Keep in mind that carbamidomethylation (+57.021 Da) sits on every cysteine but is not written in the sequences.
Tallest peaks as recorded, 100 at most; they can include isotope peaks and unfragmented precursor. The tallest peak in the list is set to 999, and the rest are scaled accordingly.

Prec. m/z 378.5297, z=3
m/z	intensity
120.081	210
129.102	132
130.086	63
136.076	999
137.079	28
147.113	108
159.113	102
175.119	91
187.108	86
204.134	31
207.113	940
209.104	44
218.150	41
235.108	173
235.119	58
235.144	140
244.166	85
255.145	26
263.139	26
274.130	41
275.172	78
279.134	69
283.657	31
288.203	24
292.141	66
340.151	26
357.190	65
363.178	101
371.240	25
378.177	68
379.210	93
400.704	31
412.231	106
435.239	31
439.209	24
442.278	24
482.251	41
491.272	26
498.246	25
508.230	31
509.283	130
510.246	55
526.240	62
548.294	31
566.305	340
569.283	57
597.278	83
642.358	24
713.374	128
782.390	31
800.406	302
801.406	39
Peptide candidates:
1. AYVSFGPHAGK (confidence 0.99)
Modifications: none
Elemental formula: C53H76N14O14
Error: +0.6 ppm
Protein: Large ribosomal subunit protein eL14 (RPL14, P50914)
Peak identities: 136.08 = imm(Y); 207.11 = a2; 566.31 = y6; 800.41 = y8; 120.08 = imm(F); 235.11 = b2; 235.14 = int YV-CO; 129.10 = y1-H2O; 509.28 = y5; 713.37 = y7; 147.11 = y1; 412.23 = y4; 363.18 = int GPHA; 187.11 = y2-NH3; 275.17 = y3; 292.14 = int GPH; 357.19 = y7 2+; 130.09 = y1-NH3; 235.12 = int PH; 209.10 = int HA; 801.41 = y8 13C; 283.66 = y6 2+; 204.13 = y2; 782.39 = y8-H2O; 400.70 = y8 2+; 137.08 = imm(Y) 13C; 263.14 = int YV; 255.15 = y5 2+; 439.21 = int FGPH

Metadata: Sample origin: Homo sapiens. Fragmentation type: HCD.